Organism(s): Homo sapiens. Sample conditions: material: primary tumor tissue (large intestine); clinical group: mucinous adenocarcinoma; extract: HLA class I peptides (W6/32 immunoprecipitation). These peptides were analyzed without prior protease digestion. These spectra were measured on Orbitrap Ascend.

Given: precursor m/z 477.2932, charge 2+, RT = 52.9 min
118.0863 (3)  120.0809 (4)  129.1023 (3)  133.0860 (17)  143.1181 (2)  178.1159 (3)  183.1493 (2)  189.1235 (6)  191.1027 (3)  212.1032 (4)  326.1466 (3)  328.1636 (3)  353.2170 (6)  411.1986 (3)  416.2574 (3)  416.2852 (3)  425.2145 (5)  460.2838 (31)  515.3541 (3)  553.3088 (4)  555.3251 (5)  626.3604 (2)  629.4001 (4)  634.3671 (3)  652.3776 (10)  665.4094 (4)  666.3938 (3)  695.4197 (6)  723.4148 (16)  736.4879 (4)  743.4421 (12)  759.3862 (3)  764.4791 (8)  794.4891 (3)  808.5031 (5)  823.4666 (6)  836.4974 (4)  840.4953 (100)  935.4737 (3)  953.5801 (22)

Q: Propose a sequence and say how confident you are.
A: IPNNVKVAV
Reliability: very strong, 99%

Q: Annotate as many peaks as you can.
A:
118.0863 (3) [y(1)]  120.0809 (4) [unassigned]  129.1023 (3) [unassigned]  133.0860 (17) [unassigned]  143.1181 (2) [unassigned]  178.1159 (3) [unassigned]  183.1493 (2) [a(2)]  189.1235 (6) [y(2)]  191.1027 (3) [unassigned]  212.1032 (4) [PN internal]  326.1466 (3) [PNN internal]  328.1636 (3) [NNV internal]  353.2170 (6) [unassigned]  411.1986 (3) [unassigned]  416.2574 (3) [unassigned]  416.2852 (3) [y(4)]  425.2145 (5) [PNNV internal]  460.2838 (31) [unassigned]  515.3541 (3) [y(5)]  553.3088 (4) [PNNVK internal]  555.3251 (5) [unassigned]  626.3604 (2) [unassigned]  629.4001 (4) [y(6)]  634.3671 (3) [unassigned]  652.3776 (10) [PNNVKV internal]  665.4094 (4) [unassigned]  666.3938 (3) [b(6)]  695.4197 (6) [unassigned]  723.4148 (16) [unassigned]  736.4879 (4) [unassigned]  743.4421 (12) [y(7)]  759.3862 (3) [unassigned]  764.4791 (8) [unassigned]  794.4891 (3) [unassigned]  808.5031 (5) [a(8)]  823.4666 (6) [y(8)-NH3]  836.4974 (4) [b(8)]  840.4953 (100) [y(8)]  935.4737 (3) [unassigned]  953.5801 (22) [parent]

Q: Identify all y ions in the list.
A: y1, y2, y4, y5, y6, y7 and y8.

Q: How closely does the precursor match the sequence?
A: +1.3 ppm, based on a calculated m/z of 477.2926.